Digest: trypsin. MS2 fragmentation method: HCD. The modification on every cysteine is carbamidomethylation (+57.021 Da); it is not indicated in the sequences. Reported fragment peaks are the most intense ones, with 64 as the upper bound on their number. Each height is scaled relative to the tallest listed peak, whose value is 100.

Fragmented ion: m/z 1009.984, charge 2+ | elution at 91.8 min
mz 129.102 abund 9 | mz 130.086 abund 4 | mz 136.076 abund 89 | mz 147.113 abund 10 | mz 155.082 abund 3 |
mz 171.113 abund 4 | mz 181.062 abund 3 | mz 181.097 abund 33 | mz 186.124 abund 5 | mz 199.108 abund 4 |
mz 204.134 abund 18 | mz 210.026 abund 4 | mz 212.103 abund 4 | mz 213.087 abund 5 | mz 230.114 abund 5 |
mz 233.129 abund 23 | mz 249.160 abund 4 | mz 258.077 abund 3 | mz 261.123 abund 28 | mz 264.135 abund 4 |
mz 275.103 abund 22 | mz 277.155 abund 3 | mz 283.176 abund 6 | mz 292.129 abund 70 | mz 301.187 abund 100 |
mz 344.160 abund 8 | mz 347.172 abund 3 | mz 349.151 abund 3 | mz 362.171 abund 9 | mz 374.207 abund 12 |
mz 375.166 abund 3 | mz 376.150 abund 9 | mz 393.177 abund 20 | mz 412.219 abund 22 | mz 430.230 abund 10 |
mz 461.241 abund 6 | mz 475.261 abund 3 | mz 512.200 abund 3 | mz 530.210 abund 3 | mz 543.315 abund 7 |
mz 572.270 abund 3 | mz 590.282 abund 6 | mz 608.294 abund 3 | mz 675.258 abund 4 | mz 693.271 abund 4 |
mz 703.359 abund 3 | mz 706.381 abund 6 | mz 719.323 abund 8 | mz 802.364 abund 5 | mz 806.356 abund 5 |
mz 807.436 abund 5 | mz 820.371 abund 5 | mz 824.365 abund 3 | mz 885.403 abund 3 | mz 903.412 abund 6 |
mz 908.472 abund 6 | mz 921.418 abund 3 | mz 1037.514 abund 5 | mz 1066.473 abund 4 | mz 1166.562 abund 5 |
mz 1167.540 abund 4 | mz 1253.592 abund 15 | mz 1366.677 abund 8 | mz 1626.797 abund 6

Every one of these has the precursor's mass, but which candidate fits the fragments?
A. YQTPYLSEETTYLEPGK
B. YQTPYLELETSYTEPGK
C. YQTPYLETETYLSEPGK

Answer: A

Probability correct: 99%
Ions assigned: y1-H2O 129.102, y1-NH3 130.086, Y immonium 136.076, y1 147.113, internal PG 155.082, internal TP-CO 171.113, internal TP-H2O 181.097, y2-H2O 186.124, internal TP 199.108, y2 204.134, internal QT-H2O 212.103, internal QT 230.114, internal PY-CO 233.129, internal YL-CO 249.160, internal PY 261.123, a2 264.135, b2-NH3 275.103, internal YL 277.155, y3-H2O 283.176, b2 292.129, y3 301.187, internal TPY-H2O 344.160, internal TPY 362.171, internal PYL 374.207, b3-H2O 375.166, b3-NH3 376.150, b3 393.177, y4-H2O 412.219, y4 430.230, internal PYLS 461.241, y5 543.315, internal PYLSE 590.282, y6 706.381, internal PYLSEE 719.323, y8 908.472, y9 1037.514, y10 1166.562, y11 1253.592, y12 1366.677, y14 1626.797